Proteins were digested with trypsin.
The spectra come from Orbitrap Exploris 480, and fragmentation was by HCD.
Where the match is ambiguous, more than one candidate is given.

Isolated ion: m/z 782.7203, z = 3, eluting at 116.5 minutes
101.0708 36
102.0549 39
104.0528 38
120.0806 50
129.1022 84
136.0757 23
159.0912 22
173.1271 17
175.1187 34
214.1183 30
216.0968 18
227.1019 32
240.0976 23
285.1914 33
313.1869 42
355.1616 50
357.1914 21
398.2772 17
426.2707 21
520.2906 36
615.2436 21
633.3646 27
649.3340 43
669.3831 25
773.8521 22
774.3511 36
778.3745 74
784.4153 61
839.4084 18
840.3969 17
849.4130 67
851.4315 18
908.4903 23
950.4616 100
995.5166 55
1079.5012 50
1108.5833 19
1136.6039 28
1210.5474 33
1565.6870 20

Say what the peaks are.
175.1187 [y1], 520.2906 [y4], 649.3340 [y5], 778.3745 [y6], 849.4130 [y7], 950.4616 [y8], 1079.5012 [y9], 1210.5474 [y10], 214.1183 [b3], 313.1869 [b4], 426.2707 [b5], 1136.6039 [b11], 773.8521 [y13-H2O++], 129.1022 [a2], 285.1914 [a4], 398.2772 [a5], 227.1019 [PE internal], 355.1616 [PEQ internal], 357.1914 [IGW internal], 615.2436 [PEQME internal], 101.0708 [immonium Q], 102.0549 [immonium E], 104.0528 [immonium M], 159.0912 [immonium W], 774.3511 [y13-H2O++ isotope]

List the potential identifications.
GVGVIGWLPEQMETAEETLMR
Assignment confidence: 0.99

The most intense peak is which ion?
That peak, m/z 950.4616, is y8: the last 8 residues (TAEETLMR), charge 1+.

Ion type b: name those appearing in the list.
b3, b4, b5 and b11.